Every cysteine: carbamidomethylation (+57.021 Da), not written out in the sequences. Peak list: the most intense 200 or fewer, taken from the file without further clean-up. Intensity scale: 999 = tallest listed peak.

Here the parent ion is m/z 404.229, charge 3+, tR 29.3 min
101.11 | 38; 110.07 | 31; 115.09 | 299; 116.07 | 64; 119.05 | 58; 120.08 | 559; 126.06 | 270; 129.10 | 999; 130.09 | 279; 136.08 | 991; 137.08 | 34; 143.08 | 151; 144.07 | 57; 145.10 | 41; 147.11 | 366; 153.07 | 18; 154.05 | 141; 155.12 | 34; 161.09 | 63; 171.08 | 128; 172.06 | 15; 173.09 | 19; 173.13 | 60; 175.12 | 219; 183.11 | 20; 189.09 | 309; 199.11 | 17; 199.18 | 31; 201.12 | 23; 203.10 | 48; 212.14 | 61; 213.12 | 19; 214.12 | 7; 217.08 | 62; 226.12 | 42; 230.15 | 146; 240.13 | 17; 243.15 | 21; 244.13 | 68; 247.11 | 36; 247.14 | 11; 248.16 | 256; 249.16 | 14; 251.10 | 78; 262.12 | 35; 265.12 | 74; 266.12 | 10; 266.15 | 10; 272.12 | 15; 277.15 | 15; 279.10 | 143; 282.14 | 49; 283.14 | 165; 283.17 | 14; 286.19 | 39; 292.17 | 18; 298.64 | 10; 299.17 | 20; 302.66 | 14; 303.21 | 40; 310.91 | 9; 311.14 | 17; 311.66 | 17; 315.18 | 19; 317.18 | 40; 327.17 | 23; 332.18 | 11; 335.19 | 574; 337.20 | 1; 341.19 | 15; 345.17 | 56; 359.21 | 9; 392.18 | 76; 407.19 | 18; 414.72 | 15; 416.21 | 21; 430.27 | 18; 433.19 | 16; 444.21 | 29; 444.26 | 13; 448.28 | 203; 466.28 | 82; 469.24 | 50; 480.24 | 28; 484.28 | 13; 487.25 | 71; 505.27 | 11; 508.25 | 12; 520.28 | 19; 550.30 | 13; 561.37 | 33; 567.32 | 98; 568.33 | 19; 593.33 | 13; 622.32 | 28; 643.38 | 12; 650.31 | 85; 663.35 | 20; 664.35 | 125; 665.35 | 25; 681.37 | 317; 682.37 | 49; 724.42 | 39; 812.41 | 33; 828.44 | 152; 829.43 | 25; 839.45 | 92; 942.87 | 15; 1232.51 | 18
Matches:
1) AATKDYLISTK: confident
Modified residues: none | Elemental formula: C54H91N13O18 | Explained intensity: 64% | Bonds covered: 9 of 10 | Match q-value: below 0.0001 | Measured neutral mass: 1209.665 Da | Residues whose order the peaks leave open: none
Explained peaks: 101.11 Imm-K; 115.09 a2; 116.07 y2-NH3++; 129.10 y1-H2O; 130.09 y1-NH3; 136.08 Imm-Y; 137.08 Imm-Y isotope; 143.08 b2; 145.10 int(AT-CO); 147.11 y1; 161.09 int(ST-CO); 171.08 int(ST-H2O); 173.09 int(AT); 173.13 int(IS-CO); 183.11 int(IS-H2O); 189.09 int(ST); 201.12 int(IS); 226.12 b3-H2O; 230.15 y2-H2O; 244.13 b3; 248.16 y2; 249.16 int(YL-CO); 251.10 int(DY-CO); 277.15 int(YL); 279.10 int(DY); 317.18 y3-H2O; 327.17 int(TKD-H2O); 335.19 y3; 345.17 int(TKD); 392.18 int(DYL); 407.19 int(KDY); 416.21 int(ATKD); 430.27 y4-H2O; 448.28 y4; 469.24 b5-H2O; 484.28 y8++; 487.25 b5; 505.27 int(DYLI); 520.28 int(KDYL); 561.37 y5; 622.32 a6; 650.31 b6; 724.42 y6; 839.45 y7
Probable second peptide in the scan: SEYFNTYKR (3+), giving 175.12 y1; 217.08 b2; 303.21 y2; 466.28 y3; 567.32 y4; 681.37 y5; 828.44 y6

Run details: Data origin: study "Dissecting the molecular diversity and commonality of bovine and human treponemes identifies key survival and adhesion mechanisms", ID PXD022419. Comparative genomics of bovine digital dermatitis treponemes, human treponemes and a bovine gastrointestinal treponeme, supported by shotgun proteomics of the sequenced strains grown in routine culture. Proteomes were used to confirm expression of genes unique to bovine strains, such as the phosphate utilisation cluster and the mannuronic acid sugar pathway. Recorded for this sample: material: cell pellet. The digestion used trypsin. The measurements were made on Q Exactive.